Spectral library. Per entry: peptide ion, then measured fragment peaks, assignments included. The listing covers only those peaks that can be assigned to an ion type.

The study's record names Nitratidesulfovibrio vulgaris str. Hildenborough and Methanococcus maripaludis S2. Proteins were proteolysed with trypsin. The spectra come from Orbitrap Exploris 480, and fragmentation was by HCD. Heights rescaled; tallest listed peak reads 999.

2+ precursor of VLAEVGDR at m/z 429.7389
102.056	13	Imm-E
157.134	26	internal-LA-CO
158.093	14	y(1)-NH3
173.093	14	internal-AE-CO
175.119	110	y(1)
185.130	34	internal-LA
185.165	452	a(2)
201.088	40	internal-AE
201.124	38	internal-EV-CO
213.160	181	b(2)
229.120	13	internal-EV
284.197	27	b(3)
314.174	12	internal-LAE
330.140	27	y(3)-NH3
347.168	75	y(3)
413.241	13	b(4)
446.237	189	y(4)
557.265	22	y(5)-H2O
575.279	195	y(5)
628.306	13	y(6)-H2O
646.317	999	y(6)
759.401	187	y(7)
Posterior probability: 99%

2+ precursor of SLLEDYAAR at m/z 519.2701
102.055	36	Imm-E
136.076	33	Imm-Y
173.129	896	a(2)
175.120	101	y(1)
201.124	421	b(2)
215.140	145	internal-LE-CO
243.135	157	internal-LE
314.211	46	b(3)
317.195	51	y(3)
358.160	35	internal-LED
419.210	34	y(7)++
480.258	298	y(4)
595.286	532	y(5)
706.314	77	y(6)-H2O
724.329	847	y(6)
819.403	25	y(7)-H2O
837.414	999	y(7)
Posterior probability: 99%

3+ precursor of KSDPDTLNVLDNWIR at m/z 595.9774
159.092	80	Imm-W
175.120	157	y(1)
186.124	101	internal-NV-CO
214.120	46	internal-NV
228.136	56	internal-LN
288.204	71	y(2)
313.153	22	b(3)-H2O
314.137	39	b(3)-NH3
322.651	23	b(6)++
331.163	92	b(3)
370.188	38	b(7)-H2O++
379.194	29	b(7)++
408.721	31	y(6)++
416.155	24	internal-DNW
436.213	49	b(8)++
474.284	93	y(3)
477.238	22	b(9)-NH3++
485.747	46	b(9)++
529.241	24	internal-LDNW
541.262	39	internal-PDTLN
543.243	110	b(5)
571.301	39	y(4)-NH3
588.327	415	y(4)
626.280	196	b(6)-H2O
644.291	435	b(6)
685.342	23	y(5)-H2O
686.329	72	y(5)-NH3
703.355	999	y(5)
739.370	61	b(7)-H2O
757.375	291	b(7)
799.420	50	y(6)-NH3
816.439	868	y(6)
853.410	40	b(8)-H2O
854.395	115	b(8)-NH3
871.419	512	b(8)
915.508	172	y(7)
942.493	28	a(9)
952.480	24	b(9)-H2O
953.467	75	b(9)-NH3
970.488	213	b(9)
1012.524	36	y(8)-NH3
1029.552	207	y(8)
Posterior probability: 99%